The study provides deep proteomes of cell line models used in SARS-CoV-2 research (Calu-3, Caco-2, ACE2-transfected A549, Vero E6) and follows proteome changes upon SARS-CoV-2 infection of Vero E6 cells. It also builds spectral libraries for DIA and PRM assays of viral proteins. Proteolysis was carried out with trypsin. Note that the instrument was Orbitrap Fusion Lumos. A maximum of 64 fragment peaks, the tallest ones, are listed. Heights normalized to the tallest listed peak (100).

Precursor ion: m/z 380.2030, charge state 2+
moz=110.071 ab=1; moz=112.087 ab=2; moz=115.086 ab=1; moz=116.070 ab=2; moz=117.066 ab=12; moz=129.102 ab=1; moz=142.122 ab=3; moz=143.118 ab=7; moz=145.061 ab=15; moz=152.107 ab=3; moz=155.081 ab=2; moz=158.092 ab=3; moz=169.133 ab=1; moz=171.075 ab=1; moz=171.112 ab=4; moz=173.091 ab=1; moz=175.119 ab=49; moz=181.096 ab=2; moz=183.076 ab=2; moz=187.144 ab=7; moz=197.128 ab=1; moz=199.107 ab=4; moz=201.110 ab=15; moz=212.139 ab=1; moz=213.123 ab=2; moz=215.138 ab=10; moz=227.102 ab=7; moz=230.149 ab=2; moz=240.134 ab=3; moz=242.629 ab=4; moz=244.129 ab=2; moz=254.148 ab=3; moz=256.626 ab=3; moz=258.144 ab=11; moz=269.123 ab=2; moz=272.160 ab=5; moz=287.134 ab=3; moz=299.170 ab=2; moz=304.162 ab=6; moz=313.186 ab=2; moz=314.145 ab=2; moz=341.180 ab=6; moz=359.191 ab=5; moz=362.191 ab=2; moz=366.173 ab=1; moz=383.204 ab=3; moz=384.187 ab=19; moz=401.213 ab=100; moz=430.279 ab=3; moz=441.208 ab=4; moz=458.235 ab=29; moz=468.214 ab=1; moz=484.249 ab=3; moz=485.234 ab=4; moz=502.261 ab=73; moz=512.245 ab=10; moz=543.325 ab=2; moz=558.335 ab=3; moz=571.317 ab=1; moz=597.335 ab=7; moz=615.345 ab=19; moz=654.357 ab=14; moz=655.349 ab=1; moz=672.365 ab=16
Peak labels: 401.213: y3, 502.261: y4, 175.119: y1, 615.345: y5, 384.187: y3-NH3, 672.365: y6, 145.061: b2, 654.357: y6-H2O, 117.066: a2, 258.144: b3, 215.138: LT internal, 597.335: y5-H2O, 187.144: LT-CO internal, 143.118: GL-CO internal, 227.102: PE internal, 341.180: b4-H2O, 304.162: y2, 359.191: b4, 272.160: GLT internal, 242.629: y4-H2O^2+, 199.107: TP internal, 171.112: GL internal, 485.234: y4-NH3, 383.204: y3-H2O, 240.134: b3-H2O, 287.134: y2-NH3, 484.249: y4-H2O, 254.148: GLT-H2O internal, 158.092: y1-NH3, 299.170: y5-H2O^2+, 112.087: R-NH3 immonium, 181.096: TP-H2O internal, 230.149: a3, 197.128: LT-H2O internal
Candidates:
* SGLTPER (prob. 99%)
Elemental formula: C31H54N10O12 | Monoisotopic mass: 758.3923 Da | Mass error: -1.1 ppm | Bond coverage: 6 of 6 | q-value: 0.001